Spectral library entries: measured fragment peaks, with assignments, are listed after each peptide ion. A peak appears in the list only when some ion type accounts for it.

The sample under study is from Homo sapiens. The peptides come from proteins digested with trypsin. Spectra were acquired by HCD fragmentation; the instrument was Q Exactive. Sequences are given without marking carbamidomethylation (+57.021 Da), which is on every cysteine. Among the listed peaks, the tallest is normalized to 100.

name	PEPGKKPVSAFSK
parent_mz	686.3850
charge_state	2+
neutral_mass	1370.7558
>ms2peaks
pk 129.102 13 "y1-H2O", pk 130.087 2 "y1-NH3", pk 147.113 4 "y1", pk 186.124 6 "internal GK", pk 199.108 16 "a2", pk 216.135 2 "y2-H2O",
pk 227.102 16 "b2", pk 234.145 8 "y2", pk 257.197 1 "internal KK", pk 283.176 13 "internal PGK", pk 381.213 3 "y3", pk 411.271 7 "internal PGKK",
pk 452.249 2 "y4", pk 496.299 2 "y9^2+", pk 524.810 3 "y10^2+", pk 539.283 3 "y5", pk 564.333 5 "y11-H2O^2+", pk 573.336 100 "y11^2+",
pk 607.390 1 "internal PGKKPV", pk 628.852 7 "y12-H2O^2+", pk 637.365 2 "b6", pk 637.856 3 "y12^2+", pk 677.383 3 "p-H2O^2+", pk 717.391 2 "b7-NH3",
pk 735.401 28 "y7", pk 863.497 9 "y8", pk 991.583 2 "y9", pk 1048.609 4 "y10", pk 1127.651 2 "y11-H2O", pk 1138.623 2 "b11",
pk 1145.665 27 "y11"
Conf.: 0.99

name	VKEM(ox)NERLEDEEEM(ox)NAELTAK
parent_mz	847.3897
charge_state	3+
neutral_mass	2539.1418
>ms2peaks
pk 129.102 100 "y1-H2O", pk 130.086 6 "y1-NH3", pk 147.113 15 "y1", pk 218.150 15 "y2", pk 228.171 18 "b2", pk 319.197 19 "y3",
pk 357.213 7 "b3", pk 432.282 13 "y4", pk 561.324 8 "y5", pk 573.283 3 "b9^2+", pk 630.797 12 "b10^2+", pk 632.359 7 "y6",
pk 695.318 6 "b11^2+", pk 746.404 10 "y7", pk 759.838 8 "b12^2+", pk 814.365 17 "y20^3+", pk 824.360 10 "b13^2+", pk 826.053 48 "p-CH4SO^3+",
pk 829.444 5 "y8-CH4SO", pk 841.384 9 "p-H2O^3+", pk 893.437 7 "y8", pk 897.881 4 "b14^2+", pk 954.899 4 "b15^2+", pk 958.483 3 "y9-CH4SO",
pk 961.938 5 "y16^2+", pk 990.409 4 "b16^2+", pk 1018.951 5 "y17^2+", pk 1022.480 7 "y9", pk 1054.939 11 "b17^2+", pk 1060.475 9 "y18-CH4SO^2+",
pk 1092.472 5 "y18^2+", pk 1111.479 3 "b18^2+", pk 1124.996 30 "y19-CH4SO^2+", pk 1147.988 5 "y19-H2O^2+", pk 1148.490 10 "y19-NH3^2+", pk 1151.527 4 "y10",
pk 1156.994 24 "y19^2+", pk 1216.567 3 "y11-CH4SO", pk 1280.568 4 "y11", pk 1395.590 4 "y12"
Conf.: 0.99

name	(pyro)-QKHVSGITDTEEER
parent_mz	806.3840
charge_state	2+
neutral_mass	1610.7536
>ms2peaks
pk 110.072 12 "imm. H", pk 175.119 31 "y1", pk 304.161 12 "y2", pk 359.182 29 "b3-H2O", pk 377.193 16 "b3", pk 448.267 20 "a4",
pk 476.261 35 "b4", pk 563.292 14 "b5", pk 663.292 19 "y5", pk 686.820 25 "y12^2+", pk 715.384 87 "b7-H2O", pk 733.399 16 "b7",
pk 797.378 15 "p-H2O^2+", pk 879.368 32 "y7", pk 992.449 8 "y8", pk 1049.472 41 "y9", pk 1118.493 8 "y10-H2O", pk 1136.505 100 "y10",
pk 1235.573 34 "y11"
Conf.: 0.99

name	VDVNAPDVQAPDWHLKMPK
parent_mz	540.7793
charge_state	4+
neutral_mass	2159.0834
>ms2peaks
pk 101.071 25 "imm. Q", pk 110.071 15 "imm. H", pk 129.102 32 "y1-H2O", pk 147.113 21 "y1", pk 158.092 14 "internal NA-CO", pk 159.091 11 "imm. W",
pk 169.097 17 "internal AP", pk 172.108 12 "internal QA-CO", pk 185.092 13 "internal PD-CO", pk 186.087 18 "internal NA", pk 187.108 41 "a2", pk 200.103 10 "internal QA",
pk 213.087 77 "internal PD", pk 214.118 22 "internal VN", pk 215.103 47 "b2", pk 226.155 27 "y2-H2O", pk 228.134 13 "internal VQ", pk 244.165 99 "y2",
pk 284.124 15 "internal APD", pk 285.156 17 "internal VNA", pk 312.155 20 "internal PDV", pk 314.170 12 "b3", pk 329.146 22 "internal DVN", pk 375.206 31 "y3",
pk 384.539 20 "y9^3+", pk 400.183 57 "internal DVNA", pk 411.186 20 "b4-NH3", pk 428.213 17 "b4", pk 440.213 14 "internal PDVQ", pk 470.264 34 "y7^2+",
pk 471.256 14 "a5", pk 482.223 15 "b5-NH3", pk 499.250 78 "b5", pk 503.300 14 "y4", pk 511.251 12 "internal PDVQA", pk 527.778 16 "y8^2+",
pk 536.224 10 "internal PDWH", pk 576.304 100 "y9^2+", pk 611.823 57 "y10^2+", pk 616.384 25 "y5", pk 649.308 18 "internal PDWHL", pk 666.847 18 "y11-H2O^2+",
pk 667.341 50 "y11-NH3^2+", pk 694.301 11 "b7-NH3", pk 711.329 36 "b7", pk 753.443 23 "y6", pk 777.402 12 "internal PDWHLK", pk 939.524 21 "y7",
pk 1054.547 12 "y8", pk 1151.601 38 "y9"
Conf.: 0.99

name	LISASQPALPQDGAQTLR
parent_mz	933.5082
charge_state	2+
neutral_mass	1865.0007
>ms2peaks
pk 101.071 2 "imm. Q", pk 159.076 4 "internal SA", pk 169.097 2 "internal PA", pk 175.119 4 "y1", pk 198.087 2 "internal SQ-H2O", pk 199.180 9 "a2",
pk 216.098 5 "internal SQ", pk 227.175 6 "b2", pk 246.108 3 "internal SAS", pk 282.181 4 "internal PAL", pk 296.196 4 "b3-H2O", pk 314.208 5 "b3",
pk 359.192 3 "internal ISAS", pk 367.234 5 "b4-H2O", pk 374.166 4 "internal SASQ", pk 472.277 3 "b5", pk 493.256 2 "y9^2+", pk 582.324 3 "b6-H2O",
pk 600.337 4 "b6", pk 633.843 5 "y12^2+", pk 645.367 18 "y6", pk 688.866 4 "y13-H2O^2+", pk 750.413 2 "b8-H2O", pk 760.392 3 "y7",
pk 768.422 3 "b8", pk 888.449 2 "y8", pk 985.504 81 "y9", pk 1098.589 10 "y10", pk 1169.624 7 "y11", pk 1248.672 2 "y12-H2O",
pk 1266.678 100 "y12", pk 1377.712 4 "y13-NH3", pk 1394.740 5 "y13", pk 1481.773 7 "y14", pk 1639.838 3 "y16"
Conf.: 0.99